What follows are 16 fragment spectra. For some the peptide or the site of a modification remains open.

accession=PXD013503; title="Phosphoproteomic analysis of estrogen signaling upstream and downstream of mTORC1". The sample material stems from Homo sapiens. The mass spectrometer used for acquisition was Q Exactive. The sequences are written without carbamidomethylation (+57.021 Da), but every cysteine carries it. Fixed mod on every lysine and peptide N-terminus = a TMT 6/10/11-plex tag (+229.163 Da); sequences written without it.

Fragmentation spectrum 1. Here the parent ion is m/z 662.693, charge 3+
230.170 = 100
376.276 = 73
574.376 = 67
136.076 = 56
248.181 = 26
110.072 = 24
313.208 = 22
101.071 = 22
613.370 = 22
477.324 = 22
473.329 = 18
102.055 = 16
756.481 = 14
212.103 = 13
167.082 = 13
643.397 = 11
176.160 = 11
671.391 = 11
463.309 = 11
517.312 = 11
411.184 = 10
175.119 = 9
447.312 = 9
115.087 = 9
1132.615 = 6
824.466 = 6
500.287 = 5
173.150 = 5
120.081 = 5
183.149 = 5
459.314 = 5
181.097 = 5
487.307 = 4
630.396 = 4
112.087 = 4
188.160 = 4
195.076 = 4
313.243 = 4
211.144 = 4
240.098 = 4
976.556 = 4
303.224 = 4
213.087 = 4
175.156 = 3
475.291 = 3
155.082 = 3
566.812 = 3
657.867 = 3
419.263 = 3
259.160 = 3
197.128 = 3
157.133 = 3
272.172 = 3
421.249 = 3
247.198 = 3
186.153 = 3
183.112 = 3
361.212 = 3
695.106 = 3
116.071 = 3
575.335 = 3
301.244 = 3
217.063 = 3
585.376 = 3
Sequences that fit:
  MRIPNYQLS[Phospho]PTK | 0.99
Precursor neutral mass: 1985.057 Da
Stretches of unproven order: P4-N5, Y6-Q7, L8-S9
Assignments: 376.276: y1, 477.324: y2, 574.376: y3, 361.212: b1, 517.312: b2, 259.160: b2++, 630.396: b3, 421.249: b5++, 1132.615: b7, 566.812: b7++, 459.314: y2-H2O, 643.397: y4-H3PO4, 756.481: y5-H3PO4, 500.287: b2-NH3, 613.370: b3-NH3, 824.466: b5-NH3, 657.867: b9-H3PO4++, 183.149: int(IP-CO), 211.144: int(IP), 212.103: int(PN), 101.071: imm(Q), 112.087: imm(R-NH3), 136.076: imm(Y), 230.170: whole tag

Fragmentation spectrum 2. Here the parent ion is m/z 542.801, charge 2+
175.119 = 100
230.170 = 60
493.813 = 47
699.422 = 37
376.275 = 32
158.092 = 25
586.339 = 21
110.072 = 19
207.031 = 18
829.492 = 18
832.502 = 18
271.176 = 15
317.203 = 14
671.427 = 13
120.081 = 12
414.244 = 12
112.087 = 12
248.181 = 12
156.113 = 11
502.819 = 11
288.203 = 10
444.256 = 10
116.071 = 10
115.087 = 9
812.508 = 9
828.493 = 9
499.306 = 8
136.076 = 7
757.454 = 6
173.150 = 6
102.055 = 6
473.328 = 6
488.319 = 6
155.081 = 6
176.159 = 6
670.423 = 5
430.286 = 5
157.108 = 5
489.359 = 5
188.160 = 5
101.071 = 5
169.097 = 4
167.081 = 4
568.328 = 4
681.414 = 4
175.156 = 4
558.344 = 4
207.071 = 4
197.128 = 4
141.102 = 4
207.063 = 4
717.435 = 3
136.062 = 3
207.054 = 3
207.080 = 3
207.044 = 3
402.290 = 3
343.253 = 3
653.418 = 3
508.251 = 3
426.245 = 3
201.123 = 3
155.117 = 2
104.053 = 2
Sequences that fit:
  SIS[Phospho]SLLR | 0.40
  SLS[Phospho]SLLR | 0.40
  SLS[Phospho]SILR | 0.10
These differ only by I and L, which have the same mass.
Precursor neutral mass: 1083.587 Da
Assignments, taking the likeliest candidate: 175.119: y1, 288.203: y2, 488.319: y4, 317.203: b1, 430.286: b2, 157.108: y1-H2O, 158.092: y1-NH3, 271.176: y2-NH3, 670.423: y6-H3PO4, 499.306: b3-H3PO4, 586.339: b4-H3PO4, 699.422: b5-H3PO4, 812.508: b6-H3PO4, 402.290: a2, 493.813: precursor-H3PO4++, 201.123: int(SL), 112.087: imm(R-NH3), 230.170: whole tag

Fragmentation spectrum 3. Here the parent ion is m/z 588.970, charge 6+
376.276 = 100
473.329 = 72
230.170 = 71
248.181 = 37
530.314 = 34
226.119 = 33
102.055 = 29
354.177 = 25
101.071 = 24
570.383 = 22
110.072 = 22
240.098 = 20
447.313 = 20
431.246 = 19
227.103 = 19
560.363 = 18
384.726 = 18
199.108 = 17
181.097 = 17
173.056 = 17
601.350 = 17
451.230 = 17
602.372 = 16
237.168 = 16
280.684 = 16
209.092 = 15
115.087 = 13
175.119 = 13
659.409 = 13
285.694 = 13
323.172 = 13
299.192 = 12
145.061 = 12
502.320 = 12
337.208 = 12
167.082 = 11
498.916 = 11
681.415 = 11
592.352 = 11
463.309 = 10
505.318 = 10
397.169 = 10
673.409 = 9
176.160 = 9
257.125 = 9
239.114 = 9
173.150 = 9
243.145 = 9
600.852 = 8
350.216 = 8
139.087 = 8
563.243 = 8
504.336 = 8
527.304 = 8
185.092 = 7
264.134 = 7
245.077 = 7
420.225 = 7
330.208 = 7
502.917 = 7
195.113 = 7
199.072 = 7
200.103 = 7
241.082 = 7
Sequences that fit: not identified
Precursor neutral mass: 3527.776 Da

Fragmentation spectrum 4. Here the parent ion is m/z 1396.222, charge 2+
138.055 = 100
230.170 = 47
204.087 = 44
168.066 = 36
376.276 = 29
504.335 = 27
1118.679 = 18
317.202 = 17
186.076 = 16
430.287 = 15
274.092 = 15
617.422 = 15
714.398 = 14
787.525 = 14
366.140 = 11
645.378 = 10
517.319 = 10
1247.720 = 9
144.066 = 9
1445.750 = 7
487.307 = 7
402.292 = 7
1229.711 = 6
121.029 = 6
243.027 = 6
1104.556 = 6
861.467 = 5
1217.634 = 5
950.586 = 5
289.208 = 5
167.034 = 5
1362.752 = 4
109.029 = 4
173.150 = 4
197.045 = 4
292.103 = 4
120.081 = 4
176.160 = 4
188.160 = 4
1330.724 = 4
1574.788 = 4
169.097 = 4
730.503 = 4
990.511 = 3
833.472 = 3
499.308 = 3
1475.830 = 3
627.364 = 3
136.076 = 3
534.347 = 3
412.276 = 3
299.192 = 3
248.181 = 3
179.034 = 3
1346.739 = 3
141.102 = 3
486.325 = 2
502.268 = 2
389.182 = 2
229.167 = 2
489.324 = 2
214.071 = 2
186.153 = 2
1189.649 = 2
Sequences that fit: unidentified
Precursor neutral mass: 2790.429 Da

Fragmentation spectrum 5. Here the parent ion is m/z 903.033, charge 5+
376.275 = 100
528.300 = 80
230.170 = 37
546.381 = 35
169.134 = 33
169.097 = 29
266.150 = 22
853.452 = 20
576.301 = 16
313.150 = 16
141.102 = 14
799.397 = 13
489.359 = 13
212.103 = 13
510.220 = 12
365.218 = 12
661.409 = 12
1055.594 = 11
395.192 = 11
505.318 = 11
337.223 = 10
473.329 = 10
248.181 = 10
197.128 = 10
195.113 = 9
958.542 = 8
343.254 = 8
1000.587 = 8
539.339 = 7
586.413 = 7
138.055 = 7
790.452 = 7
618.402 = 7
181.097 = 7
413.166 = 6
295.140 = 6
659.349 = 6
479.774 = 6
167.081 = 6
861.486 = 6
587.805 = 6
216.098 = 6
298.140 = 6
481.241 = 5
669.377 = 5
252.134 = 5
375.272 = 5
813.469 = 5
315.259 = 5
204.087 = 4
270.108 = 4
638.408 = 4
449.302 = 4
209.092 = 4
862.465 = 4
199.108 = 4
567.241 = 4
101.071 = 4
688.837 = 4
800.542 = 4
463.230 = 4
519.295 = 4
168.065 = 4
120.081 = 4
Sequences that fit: no confident match
Precursor neutral mass: 4510.129 Da

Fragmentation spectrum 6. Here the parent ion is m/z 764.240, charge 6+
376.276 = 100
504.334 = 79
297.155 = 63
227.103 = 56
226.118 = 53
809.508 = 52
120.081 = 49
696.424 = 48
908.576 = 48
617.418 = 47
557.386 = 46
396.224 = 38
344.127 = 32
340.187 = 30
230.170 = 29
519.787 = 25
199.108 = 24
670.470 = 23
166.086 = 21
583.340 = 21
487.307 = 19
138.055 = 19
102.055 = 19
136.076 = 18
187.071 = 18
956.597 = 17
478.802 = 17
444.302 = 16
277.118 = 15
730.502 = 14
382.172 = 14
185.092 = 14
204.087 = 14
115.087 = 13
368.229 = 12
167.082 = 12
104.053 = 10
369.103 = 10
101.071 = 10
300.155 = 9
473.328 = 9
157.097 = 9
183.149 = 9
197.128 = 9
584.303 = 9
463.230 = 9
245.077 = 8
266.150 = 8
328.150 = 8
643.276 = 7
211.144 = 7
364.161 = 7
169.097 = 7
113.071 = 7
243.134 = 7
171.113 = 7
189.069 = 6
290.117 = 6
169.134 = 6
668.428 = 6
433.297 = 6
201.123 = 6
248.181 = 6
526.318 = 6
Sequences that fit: no peptide assigned
Precursor neutral mass: 4579.396 Da

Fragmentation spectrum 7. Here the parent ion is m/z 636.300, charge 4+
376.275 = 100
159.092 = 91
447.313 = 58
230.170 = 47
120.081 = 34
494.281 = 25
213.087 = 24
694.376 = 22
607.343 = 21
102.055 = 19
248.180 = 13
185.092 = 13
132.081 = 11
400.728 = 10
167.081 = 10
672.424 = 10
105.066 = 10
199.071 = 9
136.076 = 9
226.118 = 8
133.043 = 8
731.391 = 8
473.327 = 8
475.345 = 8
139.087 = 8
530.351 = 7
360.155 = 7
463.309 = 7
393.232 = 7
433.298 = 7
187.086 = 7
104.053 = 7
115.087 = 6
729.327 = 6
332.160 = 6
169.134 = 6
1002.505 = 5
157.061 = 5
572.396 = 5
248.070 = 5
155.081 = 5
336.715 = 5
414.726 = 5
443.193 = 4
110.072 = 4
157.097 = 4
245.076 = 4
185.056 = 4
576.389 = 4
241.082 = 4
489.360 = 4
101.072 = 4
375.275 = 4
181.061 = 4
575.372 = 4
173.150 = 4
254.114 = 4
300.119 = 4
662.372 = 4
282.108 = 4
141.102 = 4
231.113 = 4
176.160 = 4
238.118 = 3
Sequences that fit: unknown
Precursor neutral mass: 2541.171 Da

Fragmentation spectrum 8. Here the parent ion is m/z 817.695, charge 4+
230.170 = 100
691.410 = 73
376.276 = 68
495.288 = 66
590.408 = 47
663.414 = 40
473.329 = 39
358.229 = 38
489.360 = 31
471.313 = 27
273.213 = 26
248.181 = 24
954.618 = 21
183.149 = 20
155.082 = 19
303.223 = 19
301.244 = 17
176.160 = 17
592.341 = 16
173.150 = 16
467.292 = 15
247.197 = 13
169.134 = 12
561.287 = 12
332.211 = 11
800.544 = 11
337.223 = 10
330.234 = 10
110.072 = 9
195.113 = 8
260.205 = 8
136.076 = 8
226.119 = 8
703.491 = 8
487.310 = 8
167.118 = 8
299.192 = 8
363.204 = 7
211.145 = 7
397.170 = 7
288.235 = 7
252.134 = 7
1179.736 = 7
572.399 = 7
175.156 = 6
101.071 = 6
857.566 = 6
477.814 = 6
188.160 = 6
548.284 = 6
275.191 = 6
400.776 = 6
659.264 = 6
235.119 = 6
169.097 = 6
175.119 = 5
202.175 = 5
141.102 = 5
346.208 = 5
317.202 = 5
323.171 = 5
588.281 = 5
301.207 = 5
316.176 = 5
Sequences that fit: no peptide assigned
Precursor neutral mass: 3266.751 Da

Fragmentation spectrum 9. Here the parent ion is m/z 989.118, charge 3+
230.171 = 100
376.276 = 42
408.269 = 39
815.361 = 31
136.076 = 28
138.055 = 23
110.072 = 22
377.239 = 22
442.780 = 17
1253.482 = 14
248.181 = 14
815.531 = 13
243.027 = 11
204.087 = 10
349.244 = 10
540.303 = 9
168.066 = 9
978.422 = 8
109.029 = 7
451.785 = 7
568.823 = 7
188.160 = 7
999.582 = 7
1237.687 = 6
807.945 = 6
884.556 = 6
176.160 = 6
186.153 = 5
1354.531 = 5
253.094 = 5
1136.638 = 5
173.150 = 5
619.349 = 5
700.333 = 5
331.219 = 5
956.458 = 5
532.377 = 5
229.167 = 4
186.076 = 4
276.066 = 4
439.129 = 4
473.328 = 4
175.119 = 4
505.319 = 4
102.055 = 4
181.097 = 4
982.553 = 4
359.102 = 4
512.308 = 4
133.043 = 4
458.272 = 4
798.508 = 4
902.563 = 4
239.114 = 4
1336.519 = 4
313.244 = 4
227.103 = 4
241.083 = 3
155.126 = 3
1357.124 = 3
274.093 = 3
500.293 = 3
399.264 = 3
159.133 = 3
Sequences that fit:
  FYCDYCDTYLTHDS[Phospho]PSVRK | 0.99
Precursor neutral mass: 2964.332 Da
Stretches of unproven order: C6-D7, Y9-S14, P15-V17
Assignments: 376.276: y1, 532.377: y2, 815.531: y5, 408.269: y5++, 377.239: b1, 540.303: b2, 700.333: b3, 815.361: b4, 978.422: b5, 1253.482: b7, 1354.531: b8, 798.508: y5-NH3, 399.264: y5-H2O++, 884.556: y6-H3PO4, 442.780: y6-H3PO4++, 999.582: y7-H3PO4, 500.293: y7-H3PO4++, 1136.638: y8-H3PO4, 568.823: y8-H3PO4++, 1237.687: y9-H3PO4, 619.349: y9-H3PO4++, 807.945: y12-H3PO4++, 1336.519: b8-H2O, 349.244: a1, 512.308: a2, 956.458: precursor-H3PO4+++, 239.114: int(TH), 253.094: int(HD), 276.066: int(CD), 439.129: int(YCD), 110.072: imm(H), 133.043: imm(C(cam)), 136.076: imm(Y), 230.171: whole tag

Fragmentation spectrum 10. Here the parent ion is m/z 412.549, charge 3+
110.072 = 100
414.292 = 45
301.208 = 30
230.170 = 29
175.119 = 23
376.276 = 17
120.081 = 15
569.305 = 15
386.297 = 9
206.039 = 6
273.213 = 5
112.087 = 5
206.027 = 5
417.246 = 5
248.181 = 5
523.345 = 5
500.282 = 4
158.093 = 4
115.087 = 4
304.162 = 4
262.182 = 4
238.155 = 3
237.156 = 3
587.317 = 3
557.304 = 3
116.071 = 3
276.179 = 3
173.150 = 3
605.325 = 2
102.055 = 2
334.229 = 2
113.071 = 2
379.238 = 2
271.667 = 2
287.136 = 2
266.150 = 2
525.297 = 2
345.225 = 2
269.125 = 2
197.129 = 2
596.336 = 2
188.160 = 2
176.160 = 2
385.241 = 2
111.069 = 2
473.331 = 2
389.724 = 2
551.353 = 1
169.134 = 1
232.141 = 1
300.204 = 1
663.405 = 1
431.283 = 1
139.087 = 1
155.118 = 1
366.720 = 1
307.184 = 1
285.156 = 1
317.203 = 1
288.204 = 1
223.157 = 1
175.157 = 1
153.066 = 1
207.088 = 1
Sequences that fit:
  ALHST[Phospho]LER | 0.80
  ALHS[Phospho]TLER | 0.20
The peaks do not settle the modification site.
Precursor neutral mass: 1234.625 Da
Assignments, taking the likeliest candidate: 175.119: y1, 304.162: y2, 417.246: y3, 301.208: b1, 414.292: b2, 551.353: b3, 276.179: b3++, 158.093: y1-NH3, 287.136: y2-NH3, 500.282: y4-H3PO4, 587.317: y5-H3PO4, 273.213: a1, 386.297: a2, 102.055: imm(E), 110.072: imm(H), 112.087: imm(R-NH3), 230.170: whole tag

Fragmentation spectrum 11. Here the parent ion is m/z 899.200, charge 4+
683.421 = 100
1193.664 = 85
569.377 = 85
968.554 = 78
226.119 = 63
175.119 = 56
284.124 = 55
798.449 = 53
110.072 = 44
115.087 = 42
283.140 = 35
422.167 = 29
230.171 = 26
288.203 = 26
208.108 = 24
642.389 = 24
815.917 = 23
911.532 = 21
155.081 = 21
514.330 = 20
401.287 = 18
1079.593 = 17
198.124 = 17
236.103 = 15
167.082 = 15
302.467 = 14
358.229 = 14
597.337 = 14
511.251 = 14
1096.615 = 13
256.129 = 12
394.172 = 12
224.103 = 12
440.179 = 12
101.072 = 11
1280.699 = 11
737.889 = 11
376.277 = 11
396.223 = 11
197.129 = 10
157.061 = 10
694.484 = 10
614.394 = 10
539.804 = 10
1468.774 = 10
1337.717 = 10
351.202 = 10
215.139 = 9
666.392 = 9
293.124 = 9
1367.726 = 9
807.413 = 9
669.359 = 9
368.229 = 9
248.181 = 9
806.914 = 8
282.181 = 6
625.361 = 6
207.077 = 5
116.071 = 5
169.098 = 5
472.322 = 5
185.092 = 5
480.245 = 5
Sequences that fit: unknown
Precursor neutral mass: 3592.771 Da

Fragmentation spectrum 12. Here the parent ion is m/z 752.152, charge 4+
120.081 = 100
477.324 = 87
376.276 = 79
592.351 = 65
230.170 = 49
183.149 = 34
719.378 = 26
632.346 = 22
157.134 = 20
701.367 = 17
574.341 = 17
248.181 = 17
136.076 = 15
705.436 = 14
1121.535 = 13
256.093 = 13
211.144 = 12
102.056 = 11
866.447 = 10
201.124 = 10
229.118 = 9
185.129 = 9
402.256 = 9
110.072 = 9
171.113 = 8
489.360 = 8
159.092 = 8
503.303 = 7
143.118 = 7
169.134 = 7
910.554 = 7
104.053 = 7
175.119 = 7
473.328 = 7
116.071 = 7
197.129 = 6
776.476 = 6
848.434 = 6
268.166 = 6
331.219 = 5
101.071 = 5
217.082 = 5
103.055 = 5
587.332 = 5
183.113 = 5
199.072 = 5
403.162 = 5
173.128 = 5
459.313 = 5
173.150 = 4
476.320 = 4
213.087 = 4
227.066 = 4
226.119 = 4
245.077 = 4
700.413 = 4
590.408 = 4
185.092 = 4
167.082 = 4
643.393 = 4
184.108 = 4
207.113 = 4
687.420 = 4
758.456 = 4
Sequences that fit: unassigned
Precursor neutral mass: 3004.579 Da

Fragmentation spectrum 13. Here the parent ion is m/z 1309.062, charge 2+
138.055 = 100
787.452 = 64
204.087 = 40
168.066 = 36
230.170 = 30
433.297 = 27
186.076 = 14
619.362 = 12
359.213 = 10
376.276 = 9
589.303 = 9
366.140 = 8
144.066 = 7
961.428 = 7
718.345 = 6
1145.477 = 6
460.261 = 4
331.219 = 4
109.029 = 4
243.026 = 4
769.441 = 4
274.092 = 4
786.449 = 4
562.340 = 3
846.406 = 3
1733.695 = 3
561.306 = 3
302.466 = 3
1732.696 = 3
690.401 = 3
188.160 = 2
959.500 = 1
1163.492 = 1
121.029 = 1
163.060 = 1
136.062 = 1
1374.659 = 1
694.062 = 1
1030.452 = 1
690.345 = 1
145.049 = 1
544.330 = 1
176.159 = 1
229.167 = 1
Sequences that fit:
  ETEEQDS[Phospho]DSAEQGDPAGEGK | 0.85
  ETEEQDSDS[Phospho]AEQGDPAGEGK | 0.15
The peaks do not settle the modification site.
Precursor neutral mass: 2616.109 Da
Stretches of unproven order: S7-D8, S9-Q12, G13-D14
Assignments, taking the likeliest candidate: 376.276: y1, 433.297: y2, 562.340: y3, 619.362: y4, 690.401: y5, 787.452: y6, 959.500: y8, 1374.659: y12, 359.213: b1, 460.261: b2, 589.303: b3, 718.345: b4, 846.406: b5, 961.428: b6, 544.330: y3-H2O, 769.441: y6-H2O, 1030.452: b7-H3PO4, 1145.477: b8-H3PO4, 1732.696: b14-H3PO4, 331.219: a1, 561.306: a3, 690.345: a4, 230.170: whole tag, 1733.695: b14-H3PO4 isotope

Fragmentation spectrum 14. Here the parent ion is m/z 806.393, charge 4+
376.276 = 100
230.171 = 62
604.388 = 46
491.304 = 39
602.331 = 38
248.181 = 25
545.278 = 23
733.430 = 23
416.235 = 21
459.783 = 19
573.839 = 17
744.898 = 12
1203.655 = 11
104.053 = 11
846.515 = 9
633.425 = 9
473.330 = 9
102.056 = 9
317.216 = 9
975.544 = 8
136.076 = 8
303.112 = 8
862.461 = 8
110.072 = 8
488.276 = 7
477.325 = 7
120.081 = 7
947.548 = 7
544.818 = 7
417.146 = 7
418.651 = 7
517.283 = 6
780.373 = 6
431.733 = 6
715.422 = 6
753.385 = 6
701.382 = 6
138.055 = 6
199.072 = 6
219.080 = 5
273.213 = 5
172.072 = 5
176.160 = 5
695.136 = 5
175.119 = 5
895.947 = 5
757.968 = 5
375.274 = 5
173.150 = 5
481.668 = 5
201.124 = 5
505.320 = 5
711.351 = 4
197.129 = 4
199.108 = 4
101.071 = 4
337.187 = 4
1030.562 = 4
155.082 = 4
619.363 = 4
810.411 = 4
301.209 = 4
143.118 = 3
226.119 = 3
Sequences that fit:
  RSQSSSLLDMGNMSAS[Phospho]DLDVADRTK | 0.80
  RSQSSSLLDMGNMS[Phospho]ASDLDVADRTK | 0.20
The peaks do not settle the modification site.
Precursor neutral mass: 3221.543 Da
Assignments, taking the likeliest candidate: 376.276: y1, 477.325: y2, 633.425: y3, 317.216: y3++, 459.783: y6++, 573.839: y8++, 862.461: b6, 431.733: b6++, 975.544: b7, 488.276: b7++, 544.818: b8++, 1203.655: b9, 602.331: b9++, 753.385: b12++, 701.382: y11-H3PO4++, 895.947: y15-H3PO4++, 947.548: a7, 303.112: int(MGN), 101.071: imm(Q), 104.053: imm(M), 230.171: whole tag

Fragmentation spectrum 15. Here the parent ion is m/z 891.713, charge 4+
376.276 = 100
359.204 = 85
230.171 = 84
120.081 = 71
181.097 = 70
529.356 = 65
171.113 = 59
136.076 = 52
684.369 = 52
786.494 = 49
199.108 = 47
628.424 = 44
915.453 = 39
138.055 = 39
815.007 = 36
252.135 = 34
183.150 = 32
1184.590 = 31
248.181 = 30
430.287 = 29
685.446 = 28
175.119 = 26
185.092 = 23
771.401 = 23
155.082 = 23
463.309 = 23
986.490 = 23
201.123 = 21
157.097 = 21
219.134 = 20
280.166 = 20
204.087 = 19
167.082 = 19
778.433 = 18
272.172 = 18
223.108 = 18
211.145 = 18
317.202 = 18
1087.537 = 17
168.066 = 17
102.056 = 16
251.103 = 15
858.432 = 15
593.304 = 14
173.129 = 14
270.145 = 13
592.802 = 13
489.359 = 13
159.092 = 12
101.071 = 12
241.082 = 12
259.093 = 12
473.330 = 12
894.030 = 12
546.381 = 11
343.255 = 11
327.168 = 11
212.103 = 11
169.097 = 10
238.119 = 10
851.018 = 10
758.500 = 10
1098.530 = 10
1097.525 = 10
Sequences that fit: none found
Precursor neutral mass: 3562.823 Da

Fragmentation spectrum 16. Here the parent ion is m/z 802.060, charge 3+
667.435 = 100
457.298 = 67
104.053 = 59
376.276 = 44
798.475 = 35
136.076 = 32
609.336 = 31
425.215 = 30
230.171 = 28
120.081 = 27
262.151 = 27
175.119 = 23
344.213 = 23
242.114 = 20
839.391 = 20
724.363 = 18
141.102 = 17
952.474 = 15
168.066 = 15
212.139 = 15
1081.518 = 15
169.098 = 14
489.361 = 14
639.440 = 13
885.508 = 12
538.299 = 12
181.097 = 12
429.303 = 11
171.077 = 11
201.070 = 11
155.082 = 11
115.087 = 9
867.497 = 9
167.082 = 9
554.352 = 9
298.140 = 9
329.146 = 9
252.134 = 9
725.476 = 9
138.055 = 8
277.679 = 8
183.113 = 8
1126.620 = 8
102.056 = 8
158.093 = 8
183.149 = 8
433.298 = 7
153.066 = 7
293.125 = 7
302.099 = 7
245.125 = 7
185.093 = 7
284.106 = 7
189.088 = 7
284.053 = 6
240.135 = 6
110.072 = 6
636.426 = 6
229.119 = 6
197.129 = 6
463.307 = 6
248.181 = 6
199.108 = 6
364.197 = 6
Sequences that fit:
  NLPIMSTAS[Phospho]VEIDDALYSR | 0.65
  NLPIMST[Phospho]ASVEIDDALYSR | 0.30
The peaks do not settle the modification site.
Precursor neutral mass: 2403.158 Da
Assignments, taking the likeliest candidate: 175.119: y1, 262.151: y2, 425.215: y3, 538.299: y4, 609.336: y5, 724.363: y6, 839.391: y7, 952.474: y8, 1081.518: y9, 344.213: b1, 457.298: b2, 554.352: b3, 667.435: b4, 798.475: b5, 885.508: b6, 158.093: y1-NH3, 245.125: y2-NH3, 867.497: b6-H2O, 1126.620: b9-H3PO4, 429.303: a2, 639.440: a4, 171.077: int(ST-H2O), 189.088: int(ST), 229.119: int(VE), 302.099: int(DDA), 102.056: imm(E), 104.053: imm(M), 136.076: imm(Y), 230.171: whole tag